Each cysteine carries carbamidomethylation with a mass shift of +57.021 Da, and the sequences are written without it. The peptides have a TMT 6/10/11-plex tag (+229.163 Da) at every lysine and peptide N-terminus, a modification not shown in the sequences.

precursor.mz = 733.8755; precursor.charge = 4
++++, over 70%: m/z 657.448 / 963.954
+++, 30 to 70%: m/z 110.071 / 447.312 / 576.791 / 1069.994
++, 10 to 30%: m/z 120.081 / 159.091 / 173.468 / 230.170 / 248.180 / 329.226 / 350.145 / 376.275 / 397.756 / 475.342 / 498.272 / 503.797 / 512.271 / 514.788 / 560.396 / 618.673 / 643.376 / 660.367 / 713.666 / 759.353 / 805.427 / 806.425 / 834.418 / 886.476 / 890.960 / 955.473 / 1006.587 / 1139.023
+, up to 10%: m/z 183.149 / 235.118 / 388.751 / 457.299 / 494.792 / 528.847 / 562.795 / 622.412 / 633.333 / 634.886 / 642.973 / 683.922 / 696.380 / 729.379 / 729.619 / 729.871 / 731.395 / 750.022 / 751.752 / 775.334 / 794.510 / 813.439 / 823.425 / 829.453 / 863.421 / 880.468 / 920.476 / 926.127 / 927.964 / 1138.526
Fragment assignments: 376.275 y1 +K | 447.312 y2 +A | 560.396 y3 +I | 657.448 y4 +P | 329.226 y4^2 | 794.510 y5 +H | 397.756 y5^2 | 1006.587 y7 +PD | 503.797 y7^2 | 834.418 y15^2 | 890.960 y16^2 +I | 955.473 y17^2 +E | 457.299 b3 +VGA | 643.376 b4 +W | 829.453 b5 +W | 886.476 b6 +G | 512.271 b7^2 +H | 576.791 b8^2 +E | 633.333 b9^2 +I | 963.954 b17^2 | 1069.994 b19^2 +PD | 1138.526 b20^2 +H | 759.353 b20^3 | 494.792 y7-18^2 | 729.379 precursor-18^4 | 729.619 precursor-17^4 | 235.118 internal-HP | 350.145 internal-PDH | 110.071 immonium H | 159.091 immonium W | 230.170 whole tag | 729.871 precursor-17^4+i | 1139.023 b20^2+i
ID: VGAWWGHEIGGAAGPNDPDHPIAK + a sodium ion in place of a proton (+21.982 Da) (site open)
Match probability: 0.90
From protein: lytic cellulose monooxygenase (C4-dehydrogenating) (CTHT_0000930, G0RYX6)
Residues: 74-97
Species: Chaetomium thermophilum

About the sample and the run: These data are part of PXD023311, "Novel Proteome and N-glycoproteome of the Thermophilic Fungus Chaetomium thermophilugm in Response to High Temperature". The sample material stems from Thermochaetoides thermophila. Sample details: strain: CGMCC 3.17990; material: mycelium; medium: CCM medium; time: 3 days growth; temperature: 30, 50 and 55 °C mixed in one TMT set; fraction: 2. The protease used was trypsin. Peptides were fragmented with HCD and the spectra were recorded on Q Exactive Plus.